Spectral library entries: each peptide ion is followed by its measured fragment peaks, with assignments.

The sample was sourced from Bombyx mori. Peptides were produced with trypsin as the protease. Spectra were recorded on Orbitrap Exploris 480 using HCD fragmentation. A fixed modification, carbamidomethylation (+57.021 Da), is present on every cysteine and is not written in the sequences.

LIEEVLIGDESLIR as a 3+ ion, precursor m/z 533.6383
157.133 10
158.093 5 y1-NH3
173.055 8 internal GD
175.119 30 y1
185.165 4 internal VL-CO
199.181 32 a2
201.124 13 internal SL
213.160 4 internal VL
217.082 6 internal ES
227.175 19 b2
229.119 9 internal EV
233.128 4
243.135 6 internal IE
245.129 32
259.093 15 internal EE
261.124 4
261.160 17
271.177 5 y2-NH3
273.124 40
288.203 12 y2
289.158 15
296.140 42
323.688 6
324.135 24
340.152 8 internal EEV-H2O
342.202 6 internal EVL
356.218 9 b3
358.162 23 internal EEV
372.174 11
401.288 10 y3
403.205 6
423.204 7
436.231 10
443.252 4 internal ESLI
446.264 5
453.235 6
455.287 4 internal EVLI
471.244 18 internal IEEV
485.262 30 b4
488.320 38 y4
503.251 4
549.317 6 y10-NH3++
556.336 9 a5
566.319 9 b5-H2O
584.331 29 b5
599.350 10 y5-H2O
617.362 34 y5
629.348 4
645.332 23
646.368 47
697.249 4
697.412 7 b6
706.376 13
732.391 19 y6
743.422 6
744.403 28
771.406 8 y7-H2O
777.415 10
789.411 100 y7
793.439 26
856.511 5
857.514 5
902.494 20 y8
1015.582 4 y9
How sure: secure, 99%

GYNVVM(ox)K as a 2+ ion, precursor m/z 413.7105
87.055 12 imm(N)
87.100 12
88.039 6
101.071 9
102.055 26
110.071 31
120.081 7
128.107 9
129.102 40 y1-H2O
130.086 18 y1-NH3
133.043 6
136.076 92 imm(Y)
139.050 8
141.103 7
143.118 5
147.113 29 y1
158.093 6
166.087 5
169.134 8
175.119 25
183.150 6
186.123 13
193.097 100 a2
196.145 6
197.129 16
199.181 5
201.125 7
205.097 13
212.140 5
214.119 11
221.091 12 b2
230.149 8 y2-CH4SO
233.140 9
244.164 7
246.127 7
247.110 6
248.124 9
251.151 5
269.095 17
288.204 5
294.148 22 y2
301.186 9
313.187 6 internal NVV
322.188 10
329.219 11 y3-CH4SO
335.137 5 b3
344.978 10
351.206 7
393.222 16 y3
405.214 7
421.184 5
428.289 5 y4-CH4SO
475.223 9
492.284 6 y4
497.281 5
525.305 7
542.330 19 y5-CH4SO
553.337 5
561.300 5
588.311 10
589.300 6 y5-NH3
602.293 5
606.330 16 y5
707.419 7
How sure: secure, 99%